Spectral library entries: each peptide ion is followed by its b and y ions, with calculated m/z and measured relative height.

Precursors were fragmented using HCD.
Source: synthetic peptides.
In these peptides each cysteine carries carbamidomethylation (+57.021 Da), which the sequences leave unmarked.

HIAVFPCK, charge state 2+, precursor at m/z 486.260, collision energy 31
147.113 90 y1
251.150 470 b2
307.143 180 y2
322.187 100 b3
404.196 999 y3
421.256 180 b4
551.265 240 y4
568.324 320 b5
650.333 50 y5
721.370 470 y6
825.408 20 b7
834.454 150 y7

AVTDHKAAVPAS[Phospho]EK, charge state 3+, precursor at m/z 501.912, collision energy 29
147.113 150 y1
171.113 679 b2
272.160 40 b3
276.155 40 y2
306.125 400 y5^2+
362.193 170 b7^2+
397.711 100 b8^2+
447.246 270 b9^2+
524.246 80 b5
559.274 100 y10^2+
611.244 629 y5
616.787 80 y11^2+
652.341 70 b6
667.311 250 y12^2+
710.312 70 y6
723.378 999 b7
781.349 50 y7
794.416 230 b8
852.386 70 y8
893.484 250 b9

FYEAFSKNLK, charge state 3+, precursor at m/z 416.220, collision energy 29
147.113 300 y1
260.197 90 y2
295.187 60 y5^2+
311.139 200 b2
368.721 450 y6^2+
374.240 360 y3
404.240 450 y7^2+
440.182 60 b3
468.761 490 y8^2+
502.335 180 y4
550.293 629 y9^2+
589.367 849 y5
736.435 659 y6
807.472 999 y7
936.515 180 y8

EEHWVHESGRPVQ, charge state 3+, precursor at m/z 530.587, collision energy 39
147.076 430 y1
246.145 60 y2
259.092 40 b2
343.198 330 y3
396.151 420 b3
409.683 70 b6^2+
455.230 559 y8^2+
499.299 30 y4
504.765 60 y9^2+
546.231 30 b9^2+
556.320 250 y5
582.231 150 b4
597.804 40 y10^2+
643.352 999 y6
666.334 60 y11^2+
681.299 80 b5
772.395 789 y7
818.358 20 b6
909.454 270 y8
1008.522 160 y9
1194.601 50 y10

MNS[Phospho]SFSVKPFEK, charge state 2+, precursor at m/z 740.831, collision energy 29
147.113 190 y1
246.091 260 b2
276.155 130 y2
413.089 100 b3
417.740 20 y7^2+
423.224 70 y3
491.274 30 y8^2+
500.121 20 b4
520.277 999 y4
534.790 60 y9^2+
647.190 30 b5
648.372 519 y5
675.310 50 y11^2+
734.221 20 b6
747.440 120 y6
833.290 20 b7
834.472 500 y7
961.385 40 b8
981.540 270 y8
1068.572 250 y9
1235.571 60 y10
1334.549 30 b11

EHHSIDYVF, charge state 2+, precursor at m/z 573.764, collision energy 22
166.086 370 y1
265.155 120 y2
428.218 30 y3
441.691 410 b7^2+
491.225 999 b8^2+
604.284 20 b5
719.311 70 b6
880.420 10 y7
882.374 490 b7
981.442 340 b8

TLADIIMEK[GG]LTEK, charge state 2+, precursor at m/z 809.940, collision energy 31
147.113 60 y1
215.139 579 b2
276.155 60 y2
286.176 150 b3
377.203 170 y3
401.203 609 b4
490.287 120 y4
514.287 320 b5
553.300 50 y8^2+
609.842 30 y9^2+
627.371 110 b6
667.355 50 y10^2+
702.874 200 y11^2+
732.425 190 y5
759.416 40 y12^2+
861.468 360 y6
992.508 999 y7
1105.592 999 y8
1129.592 50 b9
1218.676 190 y9
1242.676 40 b10
1333.703 280 y10
1404.740 380 y11

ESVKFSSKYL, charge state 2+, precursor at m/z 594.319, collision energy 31
132.102 90 y1
217.082 210 b2
295.165 999 y2
316.150 100 b3
423.260 70 y3
436.747 210 y7^2+
444.245 100 b4
486.282 120 y8^2+
510.292 110 y4
528.772 609 b9^2+
529.798 110 y9^2+
591.314 200 b5
597.324 200 y5
678.346 80 b6
744.393 290 y6
765.378 140 b7
872.488 260 y7
893.473 549 b8

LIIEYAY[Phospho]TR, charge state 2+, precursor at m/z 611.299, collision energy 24
175.119 20 y1
227.175 769 b2
276.167 30 y2
340.259 160 b3
377.152 40 y5^2+
441.673 10 y6^2+
469.302 140 b4
498.215 440 y7^2+
519.196 150 y3
554.757 40 y8^2+
590.233 330 y4
632.365 40 b5
703.403 20 b6
753.297 759 y5
882.339 500 y6
995.423 999 y7
1108.507 30 y8

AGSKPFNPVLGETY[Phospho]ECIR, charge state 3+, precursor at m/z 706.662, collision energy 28
175.119 110 y1
351.682 190 b7^2+
400.208 270 b8^2+
448.234 40 y3
449.743 40 b9^2+
461.180 90 y6^2+
577.276 40 y4
610.755 100 y9^2+
702.357 999 b7
820.306 170 y5
898.478 250 b9
921.354 250 y6
1011.562 100 b10
1107.418 649 y8
1220.502 599 y9

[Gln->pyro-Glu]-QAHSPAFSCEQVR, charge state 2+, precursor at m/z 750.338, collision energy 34
175.119 90 y1
274.187 20 y2
320.135 669 b3
402.246 60 y3
407.167 529 b4
504.220 30 b5
531.289 20 y4
547.258 50 y9^2+
575.257 80 b6
659.304 10 y11^2+
691.319 60 y5
722.326 20 b7
778.351 200 y6
925.420 190 y7
996.457 130 y8
1093.510 999 y9
1180.542 270 y10